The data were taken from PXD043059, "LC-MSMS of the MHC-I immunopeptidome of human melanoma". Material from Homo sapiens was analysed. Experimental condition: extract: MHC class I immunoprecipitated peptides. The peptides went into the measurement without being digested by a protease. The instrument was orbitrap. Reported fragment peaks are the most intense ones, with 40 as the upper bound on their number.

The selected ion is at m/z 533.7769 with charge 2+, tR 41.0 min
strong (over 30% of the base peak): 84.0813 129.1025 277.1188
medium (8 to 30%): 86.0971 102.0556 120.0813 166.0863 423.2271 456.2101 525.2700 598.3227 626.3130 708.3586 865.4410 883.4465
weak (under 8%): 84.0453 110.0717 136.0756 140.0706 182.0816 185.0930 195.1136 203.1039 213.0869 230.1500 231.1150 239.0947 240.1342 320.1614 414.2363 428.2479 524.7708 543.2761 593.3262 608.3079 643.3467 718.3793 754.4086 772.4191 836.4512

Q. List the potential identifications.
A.
  ETKDGLKEF | 99%

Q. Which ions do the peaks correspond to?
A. imm. K-NH3 = 84.0813, y2-H2O = 277.1188, y1 = 166.0863, imm. F = 120.0813, b6-H2O = 626.3130, b8-H2O = 883.4465, a1 = 102.0556, imm. L/I = 86.0971, b4-H2O = 456.2101, y6 = 708.3586, y3 = 423.2271, b7-H2O = 754.4086, imm. E-H2O = 84.0453, y7 = 836.4512, int KDGL = 414.2363, a2 = 203.1039, precursor-H2O(2+) = 524.7708, y5 = 593.3262, b2-H2O = 213.0869, int GLKE = 428.2479, int TK = 230.1500, b7 = 772.4191

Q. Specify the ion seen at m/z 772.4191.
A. m/z 772.4191, ion b7, the first 7 residues (ETKDGLK), charge 1+.

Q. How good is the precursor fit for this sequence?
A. The theoretical value, m/z 533.7744, yields a relative error of +4.7 ppm.

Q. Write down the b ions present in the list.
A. b7.

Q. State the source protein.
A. Peroxisomal ATPase PEX1 (PEX1, O43933), residues 491 to 499.